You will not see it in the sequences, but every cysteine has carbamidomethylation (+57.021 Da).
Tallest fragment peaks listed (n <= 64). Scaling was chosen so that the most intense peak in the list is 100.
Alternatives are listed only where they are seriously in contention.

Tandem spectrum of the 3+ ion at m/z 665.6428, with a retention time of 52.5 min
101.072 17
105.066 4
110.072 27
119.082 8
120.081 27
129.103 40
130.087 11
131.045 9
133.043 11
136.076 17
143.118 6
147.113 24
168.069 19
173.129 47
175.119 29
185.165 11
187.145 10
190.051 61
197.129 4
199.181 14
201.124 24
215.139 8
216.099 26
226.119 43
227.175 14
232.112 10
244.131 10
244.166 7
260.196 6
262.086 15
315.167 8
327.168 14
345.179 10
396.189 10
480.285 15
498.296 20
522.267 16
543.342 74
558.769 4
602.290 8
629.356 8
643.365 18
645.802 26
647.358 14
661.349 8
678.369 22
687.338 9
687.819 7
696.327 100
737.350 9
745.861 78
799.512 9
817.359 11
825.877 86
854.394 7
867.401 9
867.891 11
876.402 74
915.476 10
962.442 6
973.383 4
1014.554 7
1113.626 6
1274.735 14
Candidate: (+43.01)-SLTCVTSSHWDRPYSR [99%]
Modifications: carbamylation on the N-terminus; Molecular formula: C84H127N27O28S; Monoisotopic mass: 1993.9065 Da; Mass error: +0.1 ppm; Bond coverage: 11 of 15; Protein: Glycine dehydrogenase (decarboxylating), mitochondrial (GLDC, P23378); Protein's organism: Homo sapiens
Annotation: y1 (175.119), y4 (522.267), y5 (678.369), y8^2+ (558.769), y9^2+ (602.290), y10^2+ (645.802), y11^2+ (696.327), y12^2+ (745.861), y13^2+ (825.877), y14^2+ (876.402), b1 (131.045), b2 (244.131), b3 (345.179), y5-NH3 (661.349), y7-NH3 (962.442), y11-NH3^2+ (687.819), y12-NH3^2+ (737.350), y13-NH3^2+ (817.359), y14-NH3^2+ (867.891), b2-H2O (226.119), b3-H2O (327.168), internal VT-CO (173.129), internal LT-CO (187.145), internal LT-H2O (197.129), internal VT (201.124), internal LT (215.139), internal TC (262.086), immonium H (110.072), immonium C(cam) (133.043), immonium Y (136.076)

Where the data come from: The sample material stems from Homo sapiens. Sample details: material: liver tissue; method: LC-MS/MS, Q Exactive HF. Fragmentation: HCD.